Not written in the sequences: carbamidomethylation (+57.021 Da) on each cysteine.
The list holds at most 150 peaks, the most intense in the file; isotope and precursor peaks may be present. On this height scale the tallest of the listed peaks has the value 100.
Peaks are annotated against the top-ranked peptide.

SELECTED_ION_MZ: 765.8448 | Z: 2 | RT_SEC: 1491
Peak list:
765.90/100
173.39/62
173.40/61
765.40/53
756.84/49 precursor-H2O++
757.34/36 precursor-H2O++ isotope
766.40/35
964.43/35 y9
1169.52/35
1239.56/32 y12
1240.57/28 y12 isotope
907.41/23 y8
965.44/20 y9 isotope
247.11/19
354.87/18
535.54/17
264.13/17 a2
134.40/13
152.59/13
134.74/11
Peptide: QYAGFGTAESTNER
Probability correct: 0.60
Measured neutral mass: 1529.675 Da

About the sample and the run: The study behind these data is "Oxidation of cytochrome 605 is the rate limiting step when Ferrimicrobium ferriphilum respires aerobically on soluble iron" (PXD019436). Material from Ferrimicrobium acidiphilum DSM 19497 was analysed. Sample conditions: run type: fraction series; strain: DSM 19497; material: cells; fraction: basic reverse phase fraction 04. The protease used was trypsin. Recorded with HCD fragmentation (instrument: Orbitrap Fusion).